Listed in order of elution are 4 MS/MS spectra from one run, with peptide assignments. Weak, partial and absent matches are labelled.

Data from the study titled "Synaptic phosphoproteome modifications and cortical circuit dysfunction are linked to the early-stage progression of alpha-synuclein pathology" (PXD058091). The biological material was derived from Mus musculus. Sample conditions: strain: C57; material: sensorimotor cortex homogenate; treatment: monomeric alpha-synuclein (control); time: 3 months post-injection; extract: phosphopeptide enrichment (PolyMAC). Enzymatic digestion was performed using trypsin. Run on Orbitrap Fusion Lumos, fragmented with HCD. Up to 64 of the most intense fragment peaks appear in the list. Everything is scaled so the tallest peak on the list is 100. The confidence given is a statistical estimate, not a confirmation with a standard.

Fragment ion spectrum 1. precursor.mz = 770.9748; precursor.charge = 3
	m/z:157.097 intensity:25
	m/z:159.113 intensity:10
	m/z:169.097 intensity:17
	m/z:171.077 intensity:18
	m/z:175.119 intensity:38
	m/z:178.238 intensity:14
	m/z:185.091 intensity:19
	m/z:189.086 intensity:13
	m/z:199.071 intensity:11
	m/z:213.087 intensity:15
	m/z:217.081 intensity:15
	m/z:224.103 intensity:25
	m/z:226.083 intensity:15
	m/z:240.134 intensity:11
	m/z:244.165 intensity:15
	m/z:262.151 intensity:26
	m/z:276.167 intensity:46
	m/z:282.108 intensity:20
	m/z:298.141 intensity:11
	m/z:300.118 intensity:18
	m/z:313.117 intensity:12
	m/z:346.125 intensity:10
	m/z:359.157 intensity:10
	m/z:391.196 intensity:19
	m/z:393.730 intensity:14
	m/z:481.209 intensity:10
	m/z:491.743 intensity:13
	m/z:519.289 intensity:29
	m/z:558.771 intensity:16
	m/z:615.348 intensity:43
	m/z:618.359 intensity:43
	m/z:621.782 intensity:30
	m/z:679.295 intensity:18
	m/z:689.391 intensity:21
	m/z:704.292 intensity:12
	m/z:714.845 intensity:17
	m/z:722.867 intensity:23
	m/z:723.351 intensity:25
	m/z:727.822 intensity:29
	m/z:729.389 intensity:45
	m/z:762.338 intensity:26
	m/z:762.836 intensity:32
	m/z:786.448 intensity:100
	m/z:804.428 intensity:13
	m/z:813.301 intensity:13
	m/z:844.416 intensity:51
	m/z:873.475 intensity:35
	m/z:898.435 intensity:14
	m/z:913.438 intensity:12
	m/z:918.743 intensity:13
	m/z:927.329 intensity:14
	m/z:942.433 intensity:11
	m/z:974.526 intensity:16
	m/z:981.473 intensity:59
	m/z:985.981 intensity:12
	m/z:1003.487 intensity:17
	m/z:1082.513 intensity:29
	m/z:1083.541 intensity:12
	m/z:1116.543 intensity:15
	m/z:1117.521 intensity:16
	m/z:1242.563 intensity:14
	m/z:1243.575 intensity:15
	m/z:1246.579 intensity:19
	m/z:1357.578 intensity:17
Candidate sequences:
* VS(+79.97)EEDQSLENS(+79.97)EADVKESR [90%]
* VS(+79.97)EEDQS(+79.97)LENSEADVKESR [5%]
These differ only in where the modification sits.
PTMs: phosphorylation on S2 and phosphorylation on S11 | Matched intensity: 18% | Backbone bonds with an ion: 6 of 18 | Protein match: ATP-binding cassette sub-family A member 2 (Abca2, P41234) | Location: 1321-1339
Identified fragments (first sequence):
	m/z:157.097 intensity:25 id:?
	m/z:159.113 intensity:10 id:?
	m/z:169.097 intensity:17 id:b2-H3PO4
	m/z:171.077 intensity:18 id:?
	m/z:175.119 intensity:38 id:y1
	m/z:178.238 intensity:14 id:?
	m/z:185.091 intensity:19 id:?
	m/z:189.086 intensity:13 id:?
	m/z:199.071 intensity:11 id:?
	m/z:213.087 intensity:15 id:?
	m/z:217.081 intensity:15 id:?
	m/z:224.103 intensity:25 id:?
	m/z:226.083 intensity:15 id:?
	m/z:240.134 intensity:11 id:?
	m/z:244.165 intensity:15 id:?
	m/z:262.151 intensity:26 id:y2
	m/z:276.167 intensity:46 id:?
	m/z:282.108 intensity:20 id:?
	m/z:298.141 intensity:11 id:b3-H3PO4
	m/z:300.118 intensity:18 id:?
	m/z:313.117 intensity:12 id:?
	m/z:346.125 intensity:10 id:?
	m/z:359.157 intensity:10 id:?
	m/z:391.196 intensity:19 id:y3
	m/z:393.730 intensity:14 id:?
	m/z:481.209 intensity:10 id:?
	m/z:491.743 intensity:13 id:?
	m/z:519.289 intensity:29 id:y4
	m/z:558.771 intensity:16 id:y10-H3PO4^2
	m/z:615.348 intensity:43 id:?
	m/z:618.359 intensity:43 id:y5
	m/z:621.782 intensity:30 id:?
	m/z:679.295 intensity:18 id:?
	m/z:689.391 intensity:21 id:?
	m/z:704.292 intensity:12 id:?
	m/z:714.845 intensity:17 id:?
	m/z:722.867 intensity:23 id:?
	m/z:723.351 intensity:25 id:y13-H3PO4^2
	m/z:727.822 intensity:29 id:?
	m/z:729.389 intensity:45 id:?
	m/z:762.338 intensity:26 id:?
	m/z:762.836 intensity:32 id:?
	m/z:786.448 intensity:100 id:?
	m/z:804.428 intensity:13 id:y7
	m/z:813.301 intensity:13 id:?
	m/z:844.416 intensity:51 id:?
	m/z:873.475 intensity:35 id:?
	m/z:898.435 intensity:14 id:?
	m/z:913.438 intensity:12 id:?
	m/z:918.743 intensity:13 id:?
	m/z:927.329 intensity:14 id:?
	m/z:942.433 intensity:11 id:?
	m/z:974.526 intensity:16 id:?
	m/z:981.473 intensity:59 id:?
	m/z:985.981 intensity:12 id:?
	m/z:1003.487 intensity:17 id:?
	m/z:1082.513 intensity:29 id:?
	m/z:1083.541 intensity:12 id:?
	m/z:1116.543 intensity:15 id:y10-H3PO4
	m/z:1117.521 intensity:16 id:?
	m/z:1242.563 intensity:14 id:?
	m/z:1243.575 intensity:15 id:?
	m/z:1246.579 intensity:19 id:?
	m/z:1357.578 intensity:17 id:?
Probable co-eluting peptide: SPDC(+57.02)THDNPLETR, charge 2, m/z 771.34; its peaks: 185.091 = b2; 276.167 = y2; 300.118 = b3; 615.348 = y5; 729.389 = y6; 844.416 = y7; 927.329 = b8; 981.473 = y8; 1242.563 = y10; 1357.578 = y11

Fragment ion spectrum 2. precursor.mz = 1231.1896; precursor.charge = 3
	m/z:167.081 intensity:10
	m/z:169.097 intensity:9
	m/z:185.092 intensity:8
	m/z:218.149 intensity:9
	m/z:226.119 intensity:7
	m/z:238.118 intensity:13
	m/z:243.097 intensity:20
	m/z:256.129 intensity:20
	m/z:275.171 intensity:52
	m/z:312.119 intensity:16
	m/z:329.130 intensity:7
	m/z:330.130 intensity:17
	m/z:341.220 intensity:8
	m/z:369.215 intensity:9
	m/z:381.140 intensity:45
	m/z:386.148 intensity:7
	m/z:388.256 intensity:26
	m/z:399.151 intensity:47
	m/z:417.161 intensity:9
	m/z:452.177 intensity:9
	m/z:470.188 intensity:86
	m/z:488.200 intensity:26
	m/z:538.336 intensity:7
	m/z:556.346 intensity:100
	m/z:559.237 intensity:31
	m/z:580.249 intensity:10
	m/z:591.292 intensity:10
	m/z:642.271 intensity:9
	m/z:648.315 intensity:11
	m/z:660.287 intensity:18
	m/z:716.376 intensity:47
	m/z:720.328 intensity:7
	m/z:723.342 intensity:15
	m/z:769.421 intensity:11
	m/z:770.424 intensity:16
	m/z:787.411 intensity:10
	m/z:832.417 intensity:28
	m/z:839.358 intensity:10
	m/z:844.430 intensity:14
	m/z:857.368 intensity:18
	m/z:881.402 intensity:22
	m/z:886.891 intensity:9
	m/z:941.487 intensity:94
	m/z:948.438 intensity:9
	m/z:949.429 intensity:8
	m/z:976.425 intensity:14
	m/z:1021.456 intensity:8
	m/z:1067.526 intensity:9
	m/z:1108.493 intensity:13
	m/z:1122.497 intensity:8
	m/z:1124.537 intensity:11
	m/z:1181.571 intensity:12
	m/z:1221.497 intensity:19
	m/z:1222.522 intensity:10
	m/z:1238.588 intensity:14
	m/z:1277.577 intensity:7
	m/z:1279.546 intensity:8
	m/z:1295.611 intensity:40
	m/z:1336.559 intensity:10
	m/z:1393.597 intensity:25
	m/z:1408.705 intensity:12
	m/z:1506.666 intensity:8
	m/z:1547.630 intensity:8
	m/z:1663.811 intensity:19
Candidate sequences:
* (+42.01)-AESSAATQS(+79.97)PSVSSSSSGAEPSALGGGGGS(+79.97)PGAC(+57.02)PALGAK [85%]
* none of these [15%]
PTMs: acetylation on the N-terminus, phosphorylation on S9, phosphorylation on S30 and carbamidomethylation on C34 | Matched intensity: 81% | Backbone bonds with an ion: 21 of 39 | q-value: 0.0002 | Protein match: Reticulon-3 (Rtn3, Q9ES97) | Location: 2-41
Identified fragments:
	m/z:167.081 intensity:10 id:PS-H2O internal
	m/z:169.097 intensity:9 id:PA internal
	m/z:185.092 intensity:8 id:PS internal
	m/z:218.149 intensity:9 id:y2
	m/z:226.119 intensity:7 id:PGA internal
	m/z:238.118 intensity:13 id:PSA-H2O internal
	m/z:243.097 intensity:20 id:b2
	m/z:256.129 intensity:20 id:PSA internal
	m/z:275.171 intensity:52 id:y3
	m/z:312.119 intensity:16 id:b3-H2O
	m/z:329.130 intensity:7 id:AC(+57.02)P internal
	m/z:330.130 intensity:17 id:b3
	m/z:341.220 intensity:8 id:?
	m/z:369.215 intensity:9 id:PSAL internal
	m/z:381.140 intensity:45 id:?
	m/z:386.148 intensity:7 id:PGAC(+57.02) internal
	m/z:388.256 intensity:26 id:y4
	m/z:399.151 intensity:47 id:b4-H2O
	m/z:417.161 intensity:9 id:b4
	m/z:452.177 intensity:9 id:?
	m/z:470.188 intensity:86 id:b5-H2O
	m/z:488.200 intensity:26 id:b5
	m/z:538.336 intensity:7 id:?
	m/z:556.346 intensity:100 id:y6
	m/z:559.237 intensity:31 id:b6
	m/z:580.249 intensity:10 id:?
	m/z:591.292 intensity:10 id:y14-H3PO4^2
	m/z:642.271 intensity:9 id:b7-H2O
	m/z:648.315 intensity:11 id:y16-H3PO4^2
	m/z:660.287 intensity:18 id:b7
	m/z:716.376 intensity:47 id:y7
	m/z:720.328 intensity:7 id:?
	m/z:723.342 intensity:15 id:?
	m/z:769.421 intensity:11 id:?
	m/z:770.424 intensity:16 id:?
	m/z:787.411 intensity:10 id:y8
	m/z:832.417 intensity:28 id:y20-H3PO4^2
	m/z:839.358 intensity:10 id:?
	m/z:844.430 intensity:14 id:y9
	m/z:857.368 intensity:18 id:b9-H3PO4
	m/z:881.402 intensity:22 id:y20^2
	m/z:886.891 intensity:9 id:?
	m/z:941.487 intensity:94 id:y10
	m/z:948.438 intensity:9 id:?
	m/z:949.429 intensity:8 id:?
	m/z:976.425 intensity:14 id:?
	m/z:1021.456 intensity:8 id:?
	m/z:1067.526 intensity:9 id:y12-H3PO4
	m/z:1108.493 intensity:13 id:y11
	m/z:1122.497 intensity:8 id:?
	m/z:1124.537 intensity:11 id:y13-H3PO4
	m/z:1181.571 intensity:12 id:y14-H3PO4
	m/z:1221.497 intensity:19 id:?
	m/z:1222.522 intensity:10 id:y13
	m/z:1238.588 intensity:14 id:y15-H3PO4
	m/z:1277.577 intensity:7 id:?
	m/z:1279.546 intensity:8 id:y14
	m/z:1295.611 intensity:40 id:y16-H3PO4
	m/z:1336.559 intensity:10 id:y15
	m/z:1393.597 intensity:25 id:y16
	m/z:1408.705 intensity:12 id:y17-H3PO4
	m/z:1506.666 intensity:8 id:y17
	m/z:1547.630 intensity:8 id:?
	m/z:1663.811 intensity:19 id:y20-H3PO4

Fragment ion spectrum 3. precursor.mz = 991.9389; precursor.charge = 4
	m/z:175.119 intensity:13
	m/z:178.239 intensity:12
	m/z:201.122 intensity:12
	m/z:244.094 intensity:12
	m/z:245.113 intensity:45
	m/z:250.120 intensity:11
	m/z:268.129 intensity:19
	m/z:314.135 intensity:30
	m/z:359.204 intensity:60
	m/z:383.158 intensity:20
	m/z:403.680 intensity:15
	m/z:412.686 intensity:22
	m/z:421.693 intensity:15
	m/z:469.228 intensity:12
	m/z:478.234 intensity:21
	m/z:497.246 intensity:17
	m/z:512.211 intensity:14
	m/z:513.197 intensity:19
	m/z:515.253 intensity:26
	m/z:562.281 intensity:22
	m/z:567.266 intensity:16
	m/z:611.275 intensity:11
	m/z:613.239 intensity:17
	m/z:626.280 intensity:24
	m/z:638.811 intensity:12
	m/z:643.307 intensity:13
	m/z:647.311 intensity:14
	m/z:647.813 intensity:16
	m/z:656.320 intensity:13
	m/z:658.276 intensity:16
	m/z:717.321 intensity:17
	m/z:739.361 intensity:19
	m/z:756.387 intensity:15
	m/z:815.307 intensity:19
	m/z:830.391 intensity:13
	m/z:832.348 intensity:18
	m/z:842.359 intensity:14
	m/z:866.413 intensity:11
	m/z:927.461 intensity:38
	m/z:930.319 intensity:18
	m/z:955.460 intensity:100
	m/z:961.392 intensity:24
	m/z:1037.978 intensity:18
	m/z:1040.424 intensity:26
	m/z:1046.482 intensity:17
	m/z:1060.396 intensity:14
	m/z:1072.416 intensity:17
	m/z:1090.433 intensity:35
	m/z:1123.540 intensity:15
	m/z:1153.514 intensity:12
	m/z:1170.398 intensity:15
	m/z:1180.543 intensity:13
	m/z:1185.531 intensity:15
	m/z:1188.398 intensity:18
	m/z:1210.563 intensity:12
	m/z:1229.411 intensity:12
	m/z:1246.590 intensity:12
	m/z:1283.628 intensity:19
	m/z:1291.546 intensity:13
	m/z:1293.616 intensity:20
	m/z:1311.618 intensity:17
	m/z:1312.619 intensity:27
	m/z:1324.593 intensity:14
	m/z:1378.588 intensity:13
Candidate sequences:
* SRGEHSSTLPASTPSYTSGTSPTSLSSLEEDSDSS(+79.97)PSR [70%]
* SRGEHSSTLPASTPSYTSGTSPTSLSSLEEDSDS(+79.97)SPSR [20%]
These differ only in where the modification sits.
Protein match: Protein bassoon (Bsn, O88737) | Location: 985-1022
Identified fragments (first sequence):
	m/z:175.119 intensity:13 id:y1
	m/z:178.239 intensity:12 id:?
	m/z:201.122 intensity:12 id:SL internal
	m/z:244.094 intensity:12 id:?
	m/z:245.113 intensity:45 id:?
	m/z:250.120 intensity:11 id:?
	m/z:268.129 intensity:19 id:?
	m/z:314.135 intensity:30 id:?
	m/z:359.204 intensity:60 id:y3
	m/z:383.158 intensity:20 id:?
	m/z:403.680 intensity:15 id:?
	m/z:412.686 intensity:22 id:b8-H2O^2
	m/z:421.693 intensity:15 id:b8^2
	m/z:469.228 intensity:12 id:b9-H2O^2
	m/z:478.234 intensity:21 id:b9^2
	m/z:497.246 intensity:17 id:?
	m/z:512.211 intensity:14 id:?
	m/z:513.197 intensity:19 id:?
	m/z:515.253 intensity:26 id:y5-H3PO4
	m/z:562.281 intensity:22 id:b11^2
	m/z:567.266 intensity:16 id:b5
	m/z:611.275 intensity:11 id:?
	m/z:613.239 intensity:17 id:y5
	m/z:626.280 intensity:24 id:?
	m/z:638.811 intensity:12 id:?
	m/z:643.307 intensity:13 id:?
	m/z:647.311 intensity:14 id:b13-H2O^2
	m/z:647.813 intensity:16 id:b13-NH3^2
	m/z:656.320 intensity:13 id:b13^2
	m/z:658.276 intensity:16 id:?
	m/z:717.321 intensity:17 id:y7-H3PO4
	m/z:739.361 intensity:19 id:b15-H2O^2
	m/z:756.387 intensity:15 id:?
	m/z:815.307 intensity:19 id:y7
	m/z:830.391 intensity:13 id:?
	m/z:832.348 intensity:18 id:y8-H3PO4
	m/z:842.359 intensity:14 id:b8
	m/z:866.413 intensity:11 id:?
	m/z:927.461 intensity:38 id:a9
	m/z:930.319 intensity:18 id:y8
	m/z:955.460 intensity:100 id:b9
	m/z:961.392 intensity:24 id:y9-H3PO4
	m/z:1037.978 intensity:18 id:b21-NH3^2
	m/z:1040.424 intensity:26 id:?
	m/z:1046.482 intensity:17 id:b21^2
	m/z:1060.396 intensity:14 id:?
	m/z:1072.416 intensity:17 id:?
	m/z:1090.433 intensity:35 id:y10-H3PO4
	m/z:1123.540 intensity:15 id:b11
	m/z:1153.514 intensity:12 id:?
	m/z:1170.398 intensity:15 id:y10-H2O
	m/z:1180.543 intensity:13 id:b24-NH3^2
	m/z:1185.531 intensity:15 id:?
	m/z:1188.398 intensity:18 id:y10
	m/z:1210.563 intensity:12 id:b12
	m/z:1229.411 intensity:12 id:?
	m/z:1246.590 intensity:12 id:?
	m/z:1283.628 intensity:19 id:a13
	m/z:1291.546 intensity:13 id:?
	m/z:1293.616 intensity:20 id:b13-H2O
	m/z:1311.618 intensity:17 id:b13
	m/z:1312.619 intensity:27 id:b13 isotope
	m/z:1324.593 intensity:14 id:?
	m/z:1378.588 intensity:13 id:?

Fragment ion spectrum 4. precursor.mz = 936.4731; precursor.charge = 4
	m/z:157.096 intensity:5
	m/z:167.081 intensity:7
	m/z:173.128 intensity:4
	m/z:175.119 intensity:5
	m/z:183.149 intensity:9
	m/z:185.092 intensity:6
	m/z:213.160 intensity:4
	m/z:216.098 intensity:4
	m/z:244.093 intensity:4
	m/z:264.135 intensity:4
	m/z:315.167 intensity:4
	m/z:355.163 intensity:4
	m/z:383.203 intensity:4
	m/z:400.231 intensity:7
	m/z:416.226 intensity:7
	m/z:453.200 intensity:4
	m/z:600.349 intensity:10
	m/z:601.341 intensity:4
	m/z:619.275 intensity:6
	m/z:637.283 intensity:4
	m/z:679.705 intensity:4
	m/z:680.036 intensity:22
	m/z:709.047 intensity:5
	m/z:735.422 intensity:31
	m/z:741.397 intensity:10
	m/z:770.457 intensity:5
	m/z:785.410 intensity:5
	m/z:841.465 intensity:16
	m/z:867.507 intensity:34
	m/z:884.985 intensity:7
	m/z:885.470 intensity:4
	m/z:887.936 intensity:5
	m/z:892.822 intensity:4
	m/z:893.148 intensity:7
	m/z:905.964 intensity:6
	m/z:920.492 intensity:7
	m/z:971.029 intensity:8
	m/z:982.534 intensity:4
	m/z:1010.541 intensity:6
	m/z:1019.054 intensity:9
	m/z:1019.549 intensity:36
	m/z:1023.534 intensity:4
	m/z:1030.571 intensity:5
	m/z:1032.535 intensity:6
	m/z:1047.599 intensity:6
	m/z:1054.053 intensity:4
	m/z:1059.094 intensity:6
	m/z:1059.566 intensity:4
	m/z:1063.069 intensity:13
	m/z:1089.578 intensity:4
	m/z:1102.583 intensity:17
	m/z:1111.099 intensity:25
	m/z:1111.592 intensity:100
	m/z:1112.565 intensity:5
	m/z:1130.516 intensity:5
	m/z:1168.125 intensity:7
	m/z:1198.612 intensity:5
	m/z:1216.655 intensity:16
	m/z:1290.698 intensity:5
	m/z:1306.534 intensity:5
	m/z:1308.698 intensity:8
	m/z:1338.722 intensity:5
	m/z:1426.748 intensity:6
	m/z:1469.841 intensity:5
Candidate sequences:
* GEGVSQVGPGTPPAPES(+79.97)PRKPISGVQGNDPGISLPQR [30%]
* GEGVSQVGPGTPPAPESPRKPIS(+79.97)GVQGNDPGISLPQR [10%]
* GEGVS(+79.97)QVGPGTPPAPESPRKPISGVQGNDPGISLPQR [10%]
* GEGVSQVGPGT(+79.97)PPAPESPRKPISGVQGNDPGISLPQR [5%]
* none of these [45%]
These differ only in where the modification sits.
Identified fragments (first sequence):
	m/z:157.096 intensity:5 id:?
	m/z:167.081 intensity:7 id:?
	m/z:173.128 intensity:4 id:?
	m/z:175.119 intensity:5 id:y1
	m/z:183.149 intensity:9 id:?
	m/z:185.092 intensity:6 id:?
	m/z:213.160 intensity:4 id:?
	m/z:216.098 intensity:4 id:a3
	m/z:244.093 intensity:4 id:b3
	m/z:264.135 intensity:4 id:?
	m/z:315.167 intensity:4 id:?
	m/z:355.163 intensity:4 id:?
	m/z:383.203 intensity:4 id:y3-NH3
	m/z:400.231 intensity:7 id:y3
	m/z:416.226 intensity:7 id:?
	m/z:453.200 intensity:4 id:?
	m/z:600.349 intensity:10 id:y5
	m/z:601.341 intensity:4 id:?
	m/z:619.275 intensity:6 id:?
	m/z:637.283 intensity:4 id:?
	m/z:679.705 intensity:4 id:?
	m/z:680.036 intensity:22 id:?
	m/z:709.047 intensity:5 id:?
	m/z:735.422 intensity:31 id:?
	m/z:741.397 intensity:10 id:?
	m/z:770.457 intensity:5 id:y7
	m/z:785.410 intensity:5 id:?
	m/z:841.465 intensity:16 id:?
	m/z:867.507 intensity:34 id:y8
	m/z:884.985 intensity:7 id:?
	m/z:885.470 intensity:4 id:?
	m/z:887.936 intensity:5 id:?
	m/z:892.822 intensity:4 id:?
	m/z:893.148 intensity:7 id:?
	m/z:905.964 intensity:6 id:?
	m/z:920.492 intensity:7 id:?
	m/z:971.029 intensity:8 id:?
	m/z:982.534 intensity:4 id:y9
	m/z:1010.541 intensity:6 id:?
	m/z:1019.054 intensity:9 id:?
	m/z:1019.549 intensity:36 id:?
	m/z:1023.534 intensity:4 id:?
	m/z:1030.571 intensity:5 id:?
	m/z:1032.535 intensity:6 id:?
	m/z:1047.599 intensity:6 id:?
	m/z:1054.053 intensity:4 id:?
	m/z:1059.094 intensity:6 id:?
	m/z:1059.566 intensity:4 id:?
	m/z:1063.069 intensity:13 id:?
	m/z:1089.578 intensity:4 id:?
	m/z:1102.583 intensity:17 id:?
	m/z:1111.099 intensity:25 id:?
	m/z:1111.592 intensity:100 id:?
	m/z:1112.565 intensity:5 id:?
	m/z:1130.516 intensity:5 id:?
	m/z:1168.125 intensity:7 id:?
	m/z:1198.612 intensity:5 id:?
	m/z:1216.655 intensity:16 id:?
	m/z:1290.698 intensity:5 id:?
	m/z:1306.534 intensity:5 id:?
	m/z:1308.698 intensity:8 id:?
	m/z:1338.722 intensity:5 id:y26-H3PO4^2
	m/z:1426.748 intensity:6 id:?
	m/z:1469.841 intensity:5 id:?